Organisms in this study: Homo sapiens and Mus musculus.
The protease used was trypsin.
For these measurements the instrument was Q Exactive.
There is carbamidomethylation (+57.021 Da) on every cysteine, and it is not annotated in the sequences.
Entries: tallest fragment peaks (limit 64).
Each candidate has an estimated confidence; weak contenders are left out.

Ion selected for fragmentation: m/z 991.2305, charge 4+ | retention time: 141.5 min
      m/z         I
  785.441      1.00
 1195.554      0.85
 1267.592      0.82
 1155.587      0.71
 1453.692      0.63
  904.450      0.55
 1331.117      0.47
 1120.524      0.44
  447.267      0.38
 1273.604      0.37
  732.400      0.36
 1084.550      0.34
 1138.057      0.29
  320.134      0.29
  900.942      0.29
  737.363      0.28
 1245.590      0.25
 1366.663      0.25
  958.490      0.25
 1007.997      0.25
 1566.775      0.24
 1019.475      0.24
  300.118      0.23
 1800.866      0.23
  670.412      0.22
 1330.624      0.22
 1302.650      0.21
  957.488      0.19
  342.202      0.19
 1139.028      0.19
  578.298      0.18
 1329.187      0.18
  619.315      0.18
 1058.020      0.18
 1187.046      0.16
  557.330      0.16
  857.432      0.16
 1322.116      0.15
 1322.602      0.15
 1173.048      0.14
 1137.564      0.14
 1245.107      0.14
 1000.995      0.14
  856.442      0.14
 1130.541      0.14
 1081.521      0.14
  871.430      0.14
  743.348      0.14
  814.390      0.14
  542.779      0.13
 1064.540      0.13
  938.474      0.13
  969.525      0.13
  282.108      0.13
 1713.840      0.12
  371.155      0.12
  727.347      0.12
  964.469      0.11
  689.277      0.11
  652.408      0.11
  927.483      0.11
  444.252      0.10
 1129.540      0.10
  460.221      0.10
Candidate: DLLKSLDPSDAFNGVDCNSLSFLSVFTDGDLGDSGKR (very likely)
Mods: only the fixed ones; Monoisotopic mass: 3960.8687 Da; Intensity explained: 77%; Observed mass: 3960.893 Da; Residues the ladder does not order: D1-L3, K4-S5, P8-S9, D16-C17, G29-D30, G32-D33, S34-R37
Interpreted peaks:
447.27  y_4
619.32  y_6 +GD
732.40  y_7 +L
904.45  y_9 +GD
1019.48  y_10 +D
1120.52  y_11 +T
1267.59  y_12 +F
1366.66  y_13 +V
1453.69  y_14 +S
727.35  y_14 2+
1566.78  y_15 +L
1713.84  y_16 +F
857.43  y_16 2+
1800.87  y_17 +S
900.94  y_17 2+
957.49  y_18 2+ +L
1001.00  y_19 2+ +S
1058.02  y_20 2+ +N
1195.55  y_22 2+ +DC
1273.60  y_24 2+ +GV
1330.62  y_25 2+ +N
342.20  b_3 +DLL
557.33  b_5 +KS
670.41  b_6 +L
785.44  b_7 +D
969.53  b_9 +PS
1084.55  b_10 +D
542.78  b_10 2+
1155.59  b_11 +A
578.30  b_11 2+
1302.65  b_12 +F
737.36  b_14 2+ +NG
1081.52  b_20 2+
1187.05  y_22-NH3 2+
1322.12  y_25-NH3 2+
652.41  b_6-H2O
1137.56  b_11-H2O
282.11  DPS-H2O internal
300.12  DPS internal
371.16  PSDA internal
1331.12  y_25 2+ 13C